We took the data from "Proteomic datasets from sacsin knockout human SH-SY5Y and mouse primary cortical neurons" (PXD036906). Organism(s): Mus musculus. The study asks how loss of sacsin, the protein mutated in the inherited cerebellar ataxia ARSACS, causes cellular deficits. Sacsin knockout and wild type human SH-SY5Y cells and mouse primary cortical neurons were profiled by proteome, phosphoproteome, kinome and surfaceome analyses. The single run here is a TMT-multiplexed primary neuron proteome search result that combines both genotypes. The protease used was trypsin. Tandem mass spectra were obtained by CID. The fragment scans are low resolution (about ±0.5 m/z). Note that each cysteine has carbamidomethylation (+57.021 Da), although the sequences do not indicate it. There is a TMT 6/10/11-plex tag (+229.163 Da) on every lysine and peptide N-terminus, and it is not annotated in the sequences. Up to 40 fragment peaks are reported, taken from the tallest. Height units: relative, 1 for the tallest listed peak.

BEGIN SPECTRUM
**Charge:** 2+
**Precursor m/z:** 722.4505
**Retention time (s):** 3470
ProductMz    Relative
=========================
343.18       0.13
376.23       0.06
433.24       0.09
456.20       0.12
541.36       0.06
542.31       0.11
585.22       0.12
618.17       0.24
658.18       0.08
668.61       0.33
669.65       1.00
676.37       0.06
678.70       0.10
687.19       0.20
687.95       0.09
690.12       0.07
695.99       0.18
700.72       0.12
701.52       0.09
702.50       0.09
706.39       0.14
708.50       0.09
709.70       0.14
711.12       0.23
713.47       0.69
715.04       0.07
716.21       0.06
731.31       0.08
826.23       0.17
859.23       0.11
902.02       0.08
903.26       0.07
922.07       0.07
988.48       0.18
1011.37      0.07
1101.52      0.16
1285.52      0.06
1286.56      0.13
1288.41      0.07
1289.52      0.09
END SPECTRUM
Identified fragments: 376.23 y1; 433.24 y2; 618.17 y4; 731.31 y5; 859.23 y6; 988.48 y7; 1101.52 y8; 343.18 b1; 456.20 b2; 585.22 b3; 826.23 b5; 1011.37 b7; 542.31 y8-H2O++; 713.47 precursor-H2O++
Ranked matches:
1. LIEQLGQGK (confidence 0.99)
PTMs: only the fixed ones
Molecular formula: C59[13C]8H116N14[15N]2O18
Precursor error: +0.1 ppm
Protein match: Serine/threonine-protein phosphatase 4 regulatory subunit 4 (Ppp4r4, Q8C0Y0)
Protein positions: 572-580
Measured neutral mass: 1442.886 Da
Stretches of unproven order: G6-Q7